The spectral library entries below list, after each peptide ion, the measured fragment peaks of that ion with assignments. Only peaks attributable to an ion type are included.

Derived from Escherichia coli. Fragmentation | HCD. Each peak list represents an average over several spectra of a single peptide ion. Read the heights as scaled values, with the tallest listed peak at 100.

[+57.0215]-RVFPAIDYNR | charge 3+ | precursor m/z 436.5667
picco 112.0881: 6 imm R-17
picco 120.0820: 45 imm F
picco 136.0767: 26 imm Y
picco 141.1033: 4 internal PA-28
picco 158.0938: 6 y1-17
picco 169.0987: 4 internal PA
picco 175.1204: 35 y1
picco 201.1247: 4 internal ID-28
picco 229.1196: 5 internal ID
picco 230.6389: 3 b3^2+
picco 251.1045: 13 internal DY-28
picco 272.1371: 14 y2-17
picco 279.0991: 5 internal DY
picco 285.2057: 6 a2
picco 289.1638: 11 y2
picco 313.2005: 23 b2
picco 432.2755: 15 a3
picco 452.2288: 60 y3
picco 460.2705: 100 b3
picco 549.2436: 3 y4-18
picco 550.2307: 6 y4-17
picco 567.2562: 93 y4
picco 600.3666: 49 a5
picco 628.3616: 96 b5
picco 680.3419: 30 y5
picco 751.3776: 11 y6
picco 856.4708: 3 b7
Confidence: confident, 99%